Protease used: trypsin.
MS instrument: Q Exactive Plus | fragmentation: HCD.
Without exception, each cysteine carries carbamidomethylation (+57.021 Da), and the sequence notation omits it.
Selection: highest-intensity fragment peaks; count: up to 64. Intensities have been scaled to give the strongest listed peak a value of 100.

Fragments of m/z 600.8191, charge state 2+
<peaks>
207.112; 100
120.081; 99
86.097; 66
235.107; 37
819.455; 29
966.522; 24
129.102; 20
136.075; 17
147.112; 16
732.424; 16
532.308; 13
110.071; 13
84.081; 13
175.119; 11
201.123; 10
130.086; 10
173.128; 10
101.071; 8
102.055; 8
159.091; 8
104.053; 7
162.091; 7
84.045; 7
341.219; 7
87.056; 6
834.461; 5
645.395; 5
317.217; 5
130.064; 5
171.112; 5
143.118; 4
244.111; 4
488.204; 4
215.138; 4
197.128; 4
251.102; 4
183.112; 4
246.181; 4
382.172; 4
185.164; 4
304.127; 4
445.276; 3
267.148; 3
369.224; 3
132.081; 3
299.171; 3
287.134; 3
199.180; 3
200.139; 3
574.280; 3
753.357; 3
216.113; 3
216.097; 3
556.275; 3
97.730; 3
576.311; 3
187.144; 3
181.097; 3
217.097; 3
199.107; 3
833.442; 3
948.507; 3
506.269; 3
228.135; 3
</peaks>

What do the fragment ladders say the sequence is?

The precursor at m/z 600.8191, charge 2+, has a neutral mass of 1199.624 Da.

The y series is read from the C-terminus and starts from water plus a proton (19.018):
y1 147.112: +128.094 = K
y2 246.181: +99.069 = V
y3 317.217: +71.036 = A
y4 445.276: +128.059 = Q
y5 532.308: +87.032 = S
y6 645.395: +113.087 = L/I
y7 732.424: +87.029 = S
y8 819.455: +87.031 = S
y9 966.522: +147.067 = F
From the last y ion to the intact peptide (MH+): 234.11 = a gap that fits A + Y, or F + S, or H + P (order open)

b ladder (N-terminus first), start = proton (1.007):
b2 235.107: +234.100 = a gap that fits A + Y, or F + S, or H + P (order open)
b3 382.172: +147.065 = F

Partial sequence: [234.100 Da]FSSLSQAVK. Each L may be isoleucine.

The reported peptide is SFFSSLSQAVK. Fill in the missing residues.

234.100: SF, 234.100 by calculation
Its calculated mass is 1199.619 Da, and the precursor gives 1199.624.

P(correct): 0.99
Marked peaks: 147.112 -> y1 +K, 246.181 -> y2 +V, 317.217 -> y3 +A, 445.276 -> y4 +Q, 532.308 -> y5 +S, 645.395 -> y6 +L, 732.424 -> y7 +S, 819.455 -> y8 +S, 966.522 -> y9 +F, 235.107 -> b2 +SF, 382.172 -> b3 +F, 129.102 -> y1-18, 130.086 -> y1-17, 948.507 -> y9-18, 217.097 -> b2-18, 207.112 -> a2, 143.118 -> int(AV-28), 171.112 -> int(AV), 173.128 -> int(SL-28), 183.112 -> int(SL-18), 201.123 -> int(SL), 216.097 -> int(SQ), 287.134 -> int(SQA), 299.171 -> int(QAV), 84.045 -> Imm-Q-17, 84.081 -> Imm-K-17, 86.097 -> Imm-L/I, 101.071 -> Imm-Q, 120.081 -> Imm-F